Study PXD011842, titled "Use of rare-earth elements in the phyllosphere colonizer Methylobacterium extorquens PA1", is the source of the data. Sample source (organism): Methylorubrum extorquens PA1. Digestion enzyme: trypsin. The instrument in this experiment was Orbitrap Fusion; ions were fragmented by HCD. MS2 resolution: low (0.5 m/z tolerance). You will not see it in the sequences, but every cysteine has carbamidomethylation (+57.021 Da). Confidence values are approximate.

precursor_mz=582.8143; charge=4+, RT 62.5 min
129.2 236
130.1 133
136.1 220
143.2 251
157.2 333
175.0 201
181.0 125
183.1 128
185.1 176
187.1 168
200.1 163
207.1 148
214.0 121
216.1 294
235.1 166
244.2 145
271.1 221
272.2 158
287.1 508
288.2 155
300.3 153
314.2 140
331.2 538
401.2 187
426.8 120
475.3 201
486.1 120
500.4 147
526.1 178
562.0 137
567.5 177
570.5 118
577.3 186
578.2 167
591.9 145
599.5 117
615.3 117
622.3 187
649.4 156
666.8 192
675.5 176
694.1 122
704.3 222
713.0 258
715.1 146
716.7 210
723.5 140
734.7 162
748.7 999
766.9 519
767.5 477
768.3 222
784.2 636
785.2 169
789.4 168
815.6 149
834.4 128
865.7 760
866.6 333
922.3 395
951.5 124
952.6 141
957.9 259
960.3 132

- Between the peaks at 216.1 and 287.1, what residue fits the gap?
  Spacing 71.0 -> alanine (A), residue mass 71.0.

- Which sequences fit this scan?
  SQAQAIYAAQNLGHFGLNLRR
ID confidence: 99%

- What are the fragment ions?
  {"Y immonium": 136.1, "y1-H2O": 157.2, "y1": 175.0, "b2": 216.1, "b3": 287.1, "y2-NH3": 314.2, "y2": 331.2, "b5": 486.1, "y10²⁺": 591.9, "y12²⁺": 713.0, "y13²⁺": 748.7, "y14²⁺": 784.2, "y15²⁺": 865.7, "y16²⁺": 922.3}

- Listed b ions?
  b2, b3 and b5.

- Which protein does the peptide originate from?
  Ribonuclease R (rnr, A0AAX3WLK4), residues 549 to 569.

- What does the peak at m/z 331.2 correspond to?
  Ion y2 is the peak at m/z 331.2: the last 2 residues (RR), charge 1+.

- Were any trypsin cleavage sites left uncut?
  1 altogether: after R20.